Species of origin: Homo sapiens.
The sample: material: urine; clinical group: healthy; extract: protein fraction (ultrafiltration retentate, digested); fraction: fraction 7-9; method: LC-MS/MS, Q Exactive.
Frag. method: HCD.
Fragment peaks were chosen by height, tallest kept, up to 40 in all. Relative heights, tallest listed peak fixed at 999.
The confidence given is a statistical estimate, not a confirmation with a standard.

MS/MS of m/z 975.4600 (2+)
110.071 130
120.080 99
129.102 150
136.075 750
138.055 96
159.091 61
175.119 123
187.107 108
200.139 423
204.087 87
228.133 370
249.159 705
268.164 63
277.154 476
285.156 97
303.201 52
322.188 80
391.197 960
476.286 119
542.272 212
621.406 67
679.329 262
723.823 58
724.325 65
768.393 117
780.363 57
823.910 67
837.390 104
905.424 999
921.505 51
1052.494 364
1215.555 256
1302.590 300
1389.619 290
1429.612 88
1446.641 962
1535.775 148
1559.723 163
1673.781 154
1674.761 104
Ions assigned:
175.12  y1 +R
322.19  y2 +F
542.27  y4 +GY
679.33  y5 +H
905.42  y7 +PE
1052.49  y8 +F
1215.56  y9 +Y
1302.59  y10 +S
1389.62  y11 +S
1446.64  y12 +G
723.82  y12++
1559.72  y13 +I
780.36  y13++
1673.78  y14 +N
837.39  y14++
277.15  b2 +YI
391.20  b3 +N
1429.61  y12-NH3
249.16  a2
200.14  IN-CO internal
228.13  IN internal
285.16  NIG internal
110.07  immonium H
120.08  immonium F
136.08  immonium Y
724.33  y12++ isotope
Peptide call: YINIGSSYFPEHGYFR - confident, 99%
Mods: none
Monoisotopic mass: 1948.9108 Da
Precursor neutral mass: 1948.905 Da